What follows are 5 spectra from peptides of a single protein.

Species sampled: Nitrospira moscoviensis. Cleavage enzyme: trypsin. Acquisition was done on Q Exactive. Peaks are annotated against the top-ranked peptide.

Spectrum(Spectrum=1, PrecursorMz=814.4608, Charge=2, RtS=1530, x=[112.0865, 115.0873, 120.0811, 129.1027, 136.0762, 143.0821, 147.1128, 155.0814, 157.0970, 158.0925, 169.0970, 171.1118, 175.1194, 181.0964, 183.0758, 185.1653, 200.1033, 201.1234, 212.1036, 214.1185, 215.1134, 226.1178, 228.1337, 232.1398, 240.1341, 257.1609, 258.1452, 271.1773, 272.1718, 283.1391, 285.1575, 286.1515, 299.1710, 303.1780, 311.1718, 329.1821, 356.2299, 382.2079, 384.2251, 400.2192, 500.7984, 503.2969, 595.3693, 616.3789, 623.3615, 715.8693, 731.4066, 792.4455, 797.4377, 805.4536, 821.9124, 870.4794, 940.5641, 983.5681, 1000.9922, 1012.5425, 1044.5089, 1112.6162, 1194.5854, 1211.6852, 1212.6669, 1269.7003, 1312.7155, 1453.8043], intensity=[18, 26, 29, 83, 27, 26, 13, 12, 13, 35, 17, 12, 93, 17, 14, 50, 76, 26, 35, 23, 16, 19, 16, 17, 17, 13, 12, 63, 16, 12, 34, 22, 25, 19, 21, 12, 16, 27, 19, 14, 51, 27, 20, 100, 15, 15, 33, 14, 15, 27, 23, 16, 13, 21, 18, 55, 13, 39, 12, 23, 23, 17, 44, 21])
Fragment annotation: y1 (175.1194), y2 (232.1398), y3 (303.1780), y5 (503.2969), y6 (616.3789), y7 (731.4066), y9^2 (500.7984), b2 (143.0821), b3 (200.1033), b4 (299.1710), b5 (400.2192), b10 (1012.5425), b12 (1212.6669), b15 (1453.8043), y1-NH3 (158.0925), y2-NH3 (215.1134), y3-NH3 (286.1515), y8-NH3 (870.4794), y9-NH3 (983.5681), y10-NH3 (1112.6162), y11-NH3 (1211.6852), y12-NH3 (1312.7155), b5-H2O (382.2079), a2 (115.0873), a4 (271.1773), prec-H2O^2 (805.4536), internal-GV-CO (129.1027), internal-GV (157.0970), internal-VT (201.1234), internal-AGV (228.1337), internal-GVT-H2O (240.1341), internal-GVT (258.1452), internal-AGVT (329.1821), immonium R-NH3 (112.0865)
Likeliest peptide: AAGVTVELRDISLAGR
Estimated probability: 99%

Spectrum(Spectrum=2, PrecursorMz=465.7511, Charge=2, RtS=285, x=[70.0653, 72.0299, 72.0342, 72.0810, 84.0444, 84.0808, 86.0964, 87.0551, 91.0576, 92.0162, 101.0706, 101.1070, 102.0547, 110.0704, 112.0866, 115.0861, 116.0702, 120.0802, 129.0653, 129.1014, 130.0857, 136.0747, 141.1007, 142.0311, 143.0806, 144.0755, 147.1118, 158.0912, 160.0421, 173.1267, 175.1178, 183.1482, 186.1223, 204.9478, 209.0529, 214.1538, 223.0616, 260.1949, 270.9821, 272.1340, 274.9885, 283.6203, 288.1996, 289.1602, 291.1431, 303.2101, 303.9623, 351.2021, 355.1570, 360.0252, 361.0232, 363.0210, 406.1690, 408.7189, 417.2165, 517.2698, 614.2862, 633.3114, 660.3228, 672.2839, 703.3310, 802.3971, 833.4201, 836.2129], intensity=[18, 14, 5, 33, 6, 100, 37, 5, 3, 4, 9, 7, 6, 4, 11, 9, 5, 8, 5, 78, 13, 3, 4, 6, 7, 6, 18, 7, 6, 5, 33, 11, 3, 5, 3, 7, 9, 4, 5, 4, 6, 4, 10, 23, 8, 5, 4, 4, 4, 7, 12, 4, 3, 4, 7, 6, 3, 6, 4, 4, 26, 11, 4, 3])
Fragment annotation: y1 (175.1178), y2 (289.1602), y4 (517.2698), y6 (703.3310), y7 (802.3971), y1-NH3 (158.0912), y2-NH3 (272.1340), a1 (101.1070), immonium V (72.0810), immonium E-H2O (84.0444), immonium K-NH3 (84.0808), immonium L/I (86.0964), immonium N (87.0551), immonium E (102.0547), immonium R-NH3 (112.0866)
Likeliest peptide: KVGEIDNR
Estimated probability: 98%

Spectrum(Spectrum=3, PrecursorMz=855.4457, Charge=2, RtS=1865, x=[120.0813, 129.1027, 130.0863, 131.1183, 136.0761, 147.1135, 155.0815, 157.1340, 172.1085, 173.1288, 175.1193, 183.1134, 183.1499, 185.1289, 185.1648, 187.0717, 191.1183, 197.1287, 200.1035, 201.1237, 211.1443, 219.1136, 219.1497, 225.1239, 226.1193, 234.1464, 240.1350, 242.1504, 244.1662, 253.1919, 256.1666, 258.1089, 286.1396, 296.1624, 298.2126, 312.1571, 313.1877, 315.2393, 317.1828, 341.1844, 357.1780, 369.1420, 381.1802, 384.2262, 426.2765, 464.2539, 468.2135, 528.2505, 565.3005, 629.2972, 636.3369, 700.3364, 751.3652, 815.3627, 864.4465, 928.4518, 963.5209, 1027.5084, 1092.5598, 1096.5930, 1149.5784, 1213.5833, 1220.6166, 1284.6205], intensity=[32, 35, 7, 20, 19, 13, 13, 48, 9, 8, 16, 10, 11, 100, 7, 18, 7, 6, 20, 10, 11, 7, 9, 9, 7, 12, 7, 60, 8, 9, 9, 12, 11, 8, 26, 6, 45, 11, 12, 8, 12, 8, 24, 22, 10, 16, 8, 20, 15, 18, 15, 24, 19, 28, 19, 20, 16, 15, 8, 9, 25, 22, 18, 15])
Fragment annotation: y1 (147.1135), y2 (234.1464), y3 (381.1802), y4 (528.2505), y5 (629.2972), y6 (700.3364), y7 (815.3627), y8 (928.4518), y9 (1027.5084), y11 (1213.5833), y12 (1284.6205), b2 (185.1289), b3 (298.2126), b4 (426.2765), y1-H2O (129.1027), y1-NH3 (130.0863), y3-CH4SO (317.1828), y4-CH4SO (464.2539), y5-CH4SO (565.3005), y6-CH4SO (636.3369), y7-CH4SO (751.3652), y8-CH4SO (864.4465), y9-CH4SO (963.5209), y10-CH4SO (1092.5598), y11-CH4SO (1149.5784), y12-CH4SO (1220.6166), a2 (157.1340), internal-AGE (258.1089), internal-GEV (286.1396), internal-ALQ (313.1877), internal-AGEV (357.1780), internal-ALQA (384.2262), immonium F (120.0813)
Likeliest peptide: IALQAGEVIDATFM[Oxidation]SK
Estimated probability: 99%

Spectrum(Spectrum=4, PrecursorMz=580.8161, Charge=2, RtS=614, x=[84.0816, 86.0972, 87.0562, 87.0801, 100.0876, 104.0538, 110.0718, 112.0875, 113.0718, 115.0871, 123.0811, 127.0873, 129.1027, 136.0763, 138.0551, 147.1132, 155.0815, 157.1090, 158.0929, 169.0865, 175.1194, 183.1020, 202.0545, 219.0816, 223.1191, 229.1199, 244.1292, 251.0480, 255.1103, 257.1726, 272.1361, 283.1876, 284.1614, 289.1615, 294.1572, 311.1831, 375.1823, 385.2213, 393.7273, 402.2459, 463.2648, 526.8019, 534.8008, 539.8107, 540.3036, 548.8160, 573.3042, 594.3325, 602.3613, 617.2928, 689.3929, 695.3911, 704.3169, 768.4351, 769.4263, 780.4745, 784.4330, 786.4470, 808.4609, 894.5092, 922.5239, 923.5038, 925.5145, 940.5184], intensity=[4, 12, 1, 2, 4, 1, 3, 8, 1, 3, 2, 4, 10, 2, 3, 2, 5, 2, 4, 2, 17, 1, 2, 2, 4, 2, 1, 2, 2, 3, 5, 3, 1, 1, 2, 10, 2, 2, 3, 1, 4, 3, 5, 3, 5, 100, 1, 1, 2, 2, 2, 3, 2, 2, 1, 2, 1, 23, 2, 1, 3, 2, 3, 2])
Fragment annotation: y1 (175.1194), y2 (289.1615), y3 (402.2459), y5 (602.3613), y6 (689.3929), y7 (786.4470), y7^2 (393.7273), b2 (219.0816), b3 (375.1823), y1-H2O (157.1090), y1-NH3 (158.0929), y2-NH3 (272.1361), y3-NH3 (385.2213), y7-H2O (768.4351), y7-NH3 (769.4263), y8-NH3 (925.5145), y8-NH3^2 (463.2648), b2-CH4SO (155.0815), b3-CH4SO (311.1831), b6-CH4SO (594.3325), prec-CH4SO^2 (548.8160), internal-PSV (284.1614), immonium L/I (86.0972), immonium N (87.0562), immonium M (104.0538), immonium R-NH3 (112.0875)
Likeliest peptide: AM[Oxidation]RPSVTLNR
Estimated probability: 99%

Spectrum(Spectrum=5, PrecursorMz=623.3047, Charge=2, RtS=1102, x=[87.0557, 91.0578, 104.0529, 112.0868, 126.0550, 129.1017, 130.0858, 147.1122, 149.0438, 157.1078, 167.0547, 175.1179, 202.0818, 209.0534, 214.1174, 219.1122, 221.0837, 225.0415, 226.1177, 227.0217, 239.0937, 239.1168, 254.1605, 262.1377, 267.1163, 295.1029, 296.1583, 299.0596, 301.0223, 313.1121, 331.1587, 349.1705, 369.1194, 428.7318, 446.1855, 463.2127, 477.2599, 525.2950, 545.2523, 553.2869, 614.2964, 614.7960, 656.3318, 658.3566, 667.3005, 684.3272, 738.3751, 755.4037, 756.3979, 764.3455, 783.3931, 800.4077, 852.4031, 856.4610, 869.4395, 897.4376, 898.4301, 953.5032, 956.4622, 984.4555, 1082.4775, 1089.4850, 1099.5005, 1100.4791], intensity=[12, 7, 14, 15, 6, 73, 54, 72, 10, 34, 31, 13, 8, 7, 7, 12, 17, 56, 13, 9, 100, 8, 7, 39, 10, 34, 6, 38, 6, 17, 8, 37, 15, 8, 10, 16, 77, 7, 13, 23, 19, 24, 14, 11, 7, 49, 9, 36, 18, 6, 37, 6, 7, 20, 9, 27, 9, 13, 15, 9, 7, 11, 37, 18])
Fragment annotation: y1 (147.1122), y2 (262.1377), y3 (349.1705), y4 (463.2127), y7 (764.3455), y10 (1089.4850), y10^2 (545.2523), b2 (254.1605), b5 (553.2869), b6 (684.3272), b7 (783.3931), b8 (897.4376), b9 (984.4555), b10 (1099.5005), y1-H2O (129.1017), y1-NH3 (130.0858), y3-H2O (331.1587), y4-NH3 (446.1855), b6-NH3 (667.3005), b10-NH3 (1082.4775), a5 (525.2950), a6 (656.3318), a7 (755.4037), a8 (869.4395), prec-H2O^2 (614.2964), prec-NH3^2 (614.7960), immonium N (87.0557), immonium M (104.0529), immonium R-NH3 (112.0868)
Likeliest peptide: RPPMAMVNSDK
Estimated probability: 99%

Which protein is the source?
Isocitrate dehydrogenase [NADP] (idh, A0A0K2G8E9).

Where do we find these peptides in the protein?
AAGVTVELRDISLAGR (33-48), IALQAGEVIDATFMSK (215-230), RPPMAMVNSDK (327-337), KVGEIDNR (651-658), AMRPSVTLNR (727-736).

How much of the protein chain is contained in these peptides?
61 of 743 residues covered (8%).